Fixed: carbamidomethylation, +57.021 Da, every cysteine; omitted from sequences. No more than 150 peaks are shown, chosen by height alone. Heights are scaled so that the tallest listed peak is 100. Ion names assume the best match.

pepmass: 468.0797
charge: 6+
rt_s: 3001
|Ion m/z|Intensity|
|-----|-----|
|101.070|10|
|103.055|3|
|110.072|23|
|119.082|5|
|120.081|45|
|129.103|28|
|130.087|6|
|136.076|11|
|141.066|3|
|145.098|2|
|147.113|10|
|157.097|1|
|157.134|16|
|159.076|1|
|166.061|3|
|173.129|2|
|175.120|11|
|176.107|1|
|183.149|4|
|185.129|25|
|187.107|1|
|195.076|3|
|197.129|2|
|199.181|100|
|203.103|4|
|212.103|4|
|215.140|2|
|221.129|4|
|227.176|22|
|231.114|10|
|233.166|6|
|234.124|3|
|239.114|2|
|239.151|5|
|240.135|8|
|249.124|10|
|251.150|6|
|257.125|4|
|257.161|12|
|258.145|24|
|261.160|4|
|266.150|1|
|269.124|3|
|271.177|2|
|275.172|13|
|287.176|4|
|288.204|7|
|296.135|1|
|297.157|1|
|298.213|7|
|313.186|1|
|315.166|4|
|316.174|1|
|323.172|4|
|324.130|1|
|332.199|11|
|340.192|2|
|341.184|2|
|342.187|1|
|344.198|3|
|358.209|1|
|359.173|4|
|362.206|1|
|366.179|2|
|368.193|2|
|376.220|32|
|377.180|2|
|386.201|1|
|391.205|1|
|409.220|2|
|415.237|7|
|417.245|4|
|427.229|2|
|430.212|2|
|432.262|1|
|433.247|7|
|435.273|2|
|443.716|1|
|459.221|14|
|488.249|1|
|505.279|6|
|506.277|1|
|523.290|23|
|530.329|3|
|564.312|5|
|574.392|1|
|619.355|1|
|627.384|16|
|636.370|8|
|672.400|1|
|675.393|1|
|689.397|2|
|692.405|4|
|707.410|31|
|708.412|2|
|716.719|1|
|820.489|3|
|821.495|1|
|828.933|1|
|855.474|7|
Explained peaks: 110.072 is Imm-H | 120.081 is Imm-F | 136.076 is Imm-Y | 175.120 is y(1) | 251.150 is b(2) | 271.177 is y(2)-NH3 | 288.204 is y(2) | 391.205 is b(4)-H2O | 409.220 is b(4) | 435.273 is y(3) | 564.312 is y(4) | 692.405 is y(5) | 855.474 is y(6)
Peptide candidates:
1. LHTGLTADTTHLDVDTEKYKEFLR | 0.90
Mods: none | Formula: C124H195N33O41 | Mass error: +5.6 ppm | Intensity explained: 17% | Bond coverage: 8 of 23 | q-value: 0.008 | Measured neutral mass: 2802.435 Da | Order not shown by the fragments: L1-H2, T3-G4, L5-K18
Probably co-isolated: LIALFTQK/2 at m/z 467.29, with 147.113 is y(1) | 227.176 is b(2) | 275.172 is y(2) | 298.213 is b(3) | 376.220 is y(3) | 523.290 is y(4) | 636.370 is y(5) | 707.410 is y(6) | 820.489 is y(7)

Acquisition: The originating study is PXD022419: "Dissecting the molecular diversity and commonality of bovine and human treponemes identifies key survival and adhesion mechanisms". Experimental condition: material: cell pellet. The proteins were cleaved with trypsin. Spectrometer: Q Exactive.